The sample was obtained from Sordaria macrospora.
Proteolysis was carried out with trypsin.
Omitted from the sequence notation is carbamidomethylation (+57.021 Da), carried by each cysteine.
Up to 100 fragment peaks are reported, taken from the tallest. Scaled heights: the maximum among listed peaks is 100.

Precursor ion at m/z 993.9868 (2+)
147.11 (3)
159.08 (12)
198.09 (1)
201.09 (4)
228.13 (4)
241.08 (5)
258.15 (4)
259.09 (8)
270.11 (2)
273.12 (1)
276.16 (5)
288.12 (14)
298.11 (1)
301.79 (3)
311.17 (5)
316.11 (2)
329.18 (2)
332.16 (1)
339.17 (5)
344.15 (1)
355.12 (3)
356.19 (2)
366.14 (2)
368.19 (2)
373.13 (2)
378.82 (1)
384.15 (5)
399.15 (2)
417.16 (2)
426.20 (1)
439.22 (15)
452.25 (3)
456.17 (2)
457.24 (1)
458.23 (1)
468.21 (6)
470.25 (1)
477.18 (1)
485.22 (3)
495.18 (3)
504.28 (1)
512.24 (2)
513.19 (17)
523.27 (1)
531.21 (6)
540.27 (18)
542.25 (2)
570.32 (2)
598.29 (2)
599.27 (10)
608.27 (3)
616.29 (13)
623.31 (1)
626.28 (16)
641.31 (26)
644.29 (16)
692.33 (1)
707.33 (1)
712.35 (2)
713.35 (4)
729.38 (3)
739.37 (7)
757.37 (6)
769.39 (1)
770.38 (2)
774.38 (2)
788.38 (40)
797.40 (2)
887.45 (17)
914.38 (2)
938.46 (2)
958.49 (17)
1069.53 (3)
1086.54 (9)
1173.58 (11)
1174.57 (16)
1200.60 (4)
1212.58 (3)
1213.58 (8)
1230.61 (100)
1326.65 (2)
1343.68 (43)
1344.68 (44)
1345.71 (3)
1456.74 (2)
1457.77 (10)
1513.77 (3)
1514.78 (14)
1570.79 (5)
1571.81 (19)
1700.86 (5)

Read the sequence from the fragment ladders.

Neutral precursor mass: 1985.959 Da, from m/z 993.9868 at charge 2+.

From a start of water plus a proton (19.018), the y ions read from the C-terminal end:
y1 147.11: +128.09 = K
y2 276.16: +129.05 = E
y3 439.22: +163.06 = Y
y4 540.27: +101.05 = T
y5 641.31: +101.04 = T
y6 788.38: +147.07 = F
y7 887.45: +99.07 = V
y8 958.49: +71.04 = A
y9 1086.54: +128.05 = Q
y10 1173.58: +87.04 = S
y11 1230.61: +57.03 = G
y12 1343.68: +113.07 = L/I
y14 1513.77: +170.09 = possibly A + V, or G + L/I (order not shown)
y15 1570.79: +57.02 = G
Going from the last y ion to the whole peptide (MH+): 416.18 = an unresolved gap

b ladder, starting at 1.007 for a proton, read from the N-terminus:
b2 159.08: +158.07 = possibly A + S, or G + T (order not shown)
b3 288.12: +129.04 = E
b4 417.16: +129.04 = E
b(n) 531.21: +114.05 = possibly N, or G + G
b(n) 644.29: +113.08 = L/I
b(n) 757.37: +113.08 = L/I

Between the cleavages of b 531.21 and y 1513.77, by the precursor mass: 57.01 = G

Putting the steps together: [158.07]EEGGLLGSQAVFTTYEK. This is not a full sequence. Any L could be I.

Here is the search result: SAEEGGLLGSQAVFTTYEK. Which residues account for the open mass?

Gap 158.07 -> SA (158.069)
Total: 1985.958 Da calculated, 1985.959 Da from the precursor.

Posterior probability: 99%
Identified fragments:
147.11 y1+
159.08 b2+
201.09 internal AE
228.13 internal GGL
241.08 internal EE-H2O
258.15 y2-H2O+
259.09 internal EE
270.11 b3-H2O+
273.12 internal GSQ
276.16 y2+
288.12 b3+
298.11 internal EEG-H2O
316.11 internal EEG
344.15 internal GSQA
373.13 internal EEGG
399.15 b4-H2O+
417.16 b4+
439.22 y3+
456.17 b5-H2O+
513.19 b6-H2O+
531.21 b6+
540.27 y4+
616.29 a7+
623.31 y5-H2O+
626.28 b7-H2O+
641.31 y5+
644.29 b7+
729.38 a8+
739.37 b8-H2O+
757.37 b8+
770.38 y6-H2O+
788.38 y6+
887.45 y7+
958.49 y8+
1069.53 y9-NH3+
1086.54 y9+
1173.58 y10+
1212.58 y11-H2O+
1213.58 y11-NH3+
1230.61 y11+
1326.65 y12-NH3+
1343.68 y12+
1344.68 y12+ M+1
1513.77 y14+
1570.79 y15+